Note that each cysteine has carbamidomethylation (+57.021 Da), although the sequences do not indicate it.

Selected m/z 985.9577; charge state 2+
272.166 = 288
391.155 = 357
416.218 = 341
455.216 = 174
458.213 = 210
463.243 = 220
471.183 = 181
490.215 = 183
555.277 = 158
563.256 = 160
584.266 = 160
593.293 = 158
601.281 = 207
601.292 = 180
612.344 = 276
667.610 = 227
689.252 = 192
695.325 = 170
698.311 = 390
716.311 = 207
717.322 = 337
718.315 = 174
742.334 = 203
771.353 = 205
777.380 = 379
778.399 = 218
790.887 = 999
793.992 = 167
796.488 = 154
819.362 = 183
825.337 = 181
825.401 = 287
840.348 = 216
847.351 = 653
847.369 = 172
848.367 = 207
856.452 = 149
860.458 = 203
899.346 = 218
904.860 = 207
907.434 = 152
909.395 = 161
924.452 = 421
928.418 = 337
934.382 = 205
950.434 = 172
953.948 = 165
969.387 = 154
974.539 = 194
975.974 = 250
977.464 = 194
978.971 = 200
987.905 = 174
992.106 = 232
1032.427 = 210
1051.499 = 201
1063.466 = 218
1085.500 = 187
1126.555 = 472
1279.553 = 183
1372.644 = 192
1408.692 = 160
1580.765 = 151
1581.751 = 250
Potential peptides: {"FNEPLDMSLFTLM[Oxidation]GSPR": "99%"}
Theoretical neutral mass: 1969.9278 Da
Precursor error: -13.7 ppm
Cleavages seen: 10 of 16
Stretches of unproven order: F1-E3, P4-L5, T11-L12, G14-S15, P16-R17
Assignments: 272.166 y2 | 416.218 y4 | 563.256 y5 | 777.380 y7 | 924.452 y8 | 1580.765 y14 | 790.887 y14²⁺ | 391.155 b3 | 601.292 b5 | 716.311 b6 | 847.369 b7 | 934.382 b8 | 1408.692 b12 | 612.344 y6-CH4SO | 860.458 y8-CH4SO | 907.434 y8-NH3 | 471.183 b4-NH3 | 584.266 b5-NH3 | 698.311 b6-H2O | 819.362 a7 | 977.464 precursor-NH3²⁺

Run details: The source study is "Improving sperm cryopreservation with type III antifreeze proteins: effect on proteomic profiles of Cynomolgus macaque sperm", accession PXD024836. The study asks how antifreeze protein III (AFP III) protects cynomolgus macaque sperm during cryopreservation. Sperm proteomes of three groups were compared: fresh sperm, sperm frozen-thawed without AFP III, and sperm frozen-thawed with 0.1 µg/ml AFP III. Conditions of this sample: organism: Macaca fascicularis; material: sperm. The digest was prepared with trypsin. Instrument of acquisition: timsTOF Pro.